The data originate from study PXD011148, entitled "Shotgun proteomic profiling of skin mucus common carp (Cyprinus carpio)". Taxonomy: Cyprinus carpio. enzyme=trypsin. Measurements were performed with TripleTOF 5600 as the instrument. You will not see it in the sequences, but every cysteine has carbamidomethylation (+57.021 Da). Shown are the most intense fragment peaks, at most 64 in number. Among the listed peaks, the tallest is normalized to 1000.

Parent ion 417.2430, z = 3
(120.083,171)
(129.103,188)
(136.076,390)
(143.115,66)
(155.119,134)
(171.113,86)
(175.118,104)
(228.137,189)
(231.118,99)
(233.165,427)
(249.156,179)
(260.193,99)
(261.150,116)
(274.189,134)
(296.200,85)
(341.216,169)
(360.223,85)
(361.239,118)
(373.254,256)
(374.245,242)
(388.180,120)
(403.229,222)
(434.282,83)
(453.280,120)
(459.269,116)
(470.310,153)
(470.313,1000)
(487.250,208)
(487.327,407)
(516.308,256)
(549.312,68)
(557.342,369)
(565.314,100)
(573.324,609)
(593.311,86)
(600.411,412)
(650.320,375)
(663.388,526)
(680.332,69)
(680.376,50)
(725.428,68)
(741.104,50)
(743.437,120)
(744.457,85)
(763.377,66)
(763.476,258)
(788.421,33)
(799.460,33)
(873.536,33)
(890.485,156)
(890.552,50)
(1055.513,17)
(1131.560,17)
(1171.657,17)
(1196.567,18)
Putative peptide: KSDGVYIINLK
Reliability: confident
Elemental formula: C57H96N14O17
Calculated mass: 1248.7078 Da
Mass error: -0.5 ppm
Share of listed intensity explained: 28%
Observed mass: 1248.707 Da
Marked peaks:
600.411	y5
487.327	y4
136.076	imm. Y
650.320	b6
763.476	y6
374.245	y3
487.250	b5
129.103	y1-H2O
388.180	b4
260.193	y2